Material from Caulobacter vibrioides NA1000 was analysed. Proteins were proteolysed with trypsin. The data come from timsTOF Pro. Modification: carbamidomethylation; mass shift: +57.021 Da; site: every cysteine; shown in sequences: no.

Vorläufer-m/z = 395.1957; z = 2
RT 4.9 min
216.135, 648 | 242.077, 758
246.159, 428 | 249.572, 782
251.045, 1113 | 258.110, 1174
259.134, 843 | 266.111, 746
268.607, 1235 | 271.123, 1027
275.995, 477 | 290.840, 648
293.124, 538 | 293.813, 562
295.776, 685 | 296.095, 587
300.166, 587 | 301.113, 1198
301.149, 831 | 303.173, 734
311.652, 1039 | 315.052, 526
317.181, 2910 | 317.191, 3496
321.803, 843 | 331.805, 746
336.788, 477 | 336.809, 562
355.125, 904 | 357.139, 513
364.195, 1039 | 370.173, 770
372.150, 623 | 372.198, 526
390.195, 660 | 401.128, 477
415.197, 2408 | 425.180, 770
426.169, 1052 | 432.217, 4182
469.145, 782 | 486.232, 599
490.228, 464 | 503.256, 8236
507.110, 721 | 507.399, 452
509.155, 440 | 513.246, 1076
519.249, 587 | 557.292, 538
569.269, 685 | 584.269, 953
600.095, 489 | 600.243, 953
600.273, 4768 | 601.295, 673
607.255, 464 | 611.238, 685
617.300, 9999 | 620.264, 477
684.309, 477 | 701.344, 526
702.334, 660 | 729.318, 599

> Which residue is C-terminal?
R, that is, arginine.

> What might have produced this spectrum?
ATNADAAR, 99%

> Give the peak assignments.
246.159 y2+, 258.110 internal-ADA, 300.166 y3-NH3+, 301.113 internal-NAD, 317.191 y3+, 372.150 internal-NADA, 415.197 y4-NH3+, 432.217 y4+, 486.232 y5-NH3+, 503.256 y5+, 600.273 y6-NH3+, 617.300 y6+

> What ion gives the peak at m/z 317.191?
m/z 317.191, ion y3+, the last 3 residues (AAR), charge 1+.